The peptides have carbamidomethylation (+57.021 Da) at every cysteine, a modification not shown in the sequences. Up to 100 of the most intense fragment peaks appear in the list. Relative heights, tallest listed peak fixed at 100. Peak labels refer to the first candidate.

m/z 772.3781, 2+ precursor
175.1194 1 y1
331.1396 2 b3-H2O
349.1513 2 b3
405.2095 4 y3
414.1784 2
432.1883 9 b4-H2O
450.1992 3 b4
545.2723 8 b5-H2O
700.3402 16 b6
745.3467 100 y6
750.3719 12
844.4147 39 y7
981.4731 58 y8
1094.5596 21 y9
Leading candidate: [Carbamyl]-GTFTLHVPQDTER (fairly high)
Modifications: carbamylation on the N-terminus; Monoisotopic mass: 1542.7427 Da; From protein: Cartilage intermediate layer protein 1 (CILP, O75339); Organism: Homo sapiens; Measured neutral mass: 1542.742 Da; Order taken from the database: G1-F3, P8-D10, T11-E12

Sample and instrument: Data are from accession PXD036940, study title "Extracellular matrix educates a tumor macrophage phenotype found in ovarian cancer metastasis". Sample species: Homo sapiens. Sample conditions: clinical group: ovarian cancer metastasis; extract: ECM enrichment, urea solubilization, trypsin digest. Digestion protease: trypsin. The instrument used was Q Exactive.